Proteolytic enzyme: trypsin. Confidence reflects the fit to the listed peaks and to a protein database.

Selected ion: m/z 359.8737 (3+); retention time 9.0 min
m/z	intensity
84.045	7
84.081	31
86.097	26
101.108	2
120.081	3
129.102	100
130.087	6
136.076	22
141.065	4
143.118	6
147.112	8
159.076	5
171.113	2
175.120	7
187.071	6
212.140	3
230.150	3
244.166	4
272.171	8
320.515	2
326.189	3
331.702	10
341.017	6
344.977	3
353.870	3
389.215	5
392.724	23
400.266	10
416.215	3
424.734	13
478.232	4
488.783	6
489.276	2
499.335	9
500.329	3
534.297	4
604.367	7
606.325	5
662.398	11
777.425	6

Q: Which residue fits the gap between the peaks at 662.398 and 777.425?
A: The two peaks differ by 115.027; this matches aspartate (D), residue mass 115.027.

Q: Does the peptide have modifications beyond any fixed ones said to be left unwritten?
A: None.

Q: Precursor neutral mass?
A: It comes to 1076.599 Da, via (m/z − 1.00728) × 3.

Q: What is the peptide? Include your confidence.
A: {"TKADYVRPK": "99%"}

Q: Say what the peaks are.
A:
  147.112 y1
  244.166 y2
  400.266 y3
  499.335 y4
  662.398 y5
  331.702 y5 2+
  777.425 y6
  389.215 y6 2+
  424.734 y7 2+
  488.783 y8 2+
  326.189 y8 3+
  230.150 b2
  416.215 b4
  129.102 y1-H2O
  130.087 y1-NH3
  212.140 b2-H2O
  353.870 parent-H2O 3+
  478.232 internal-KADY
  84.081 immonium K-NH3
  101.108 immonium K
  136.076 immonium Y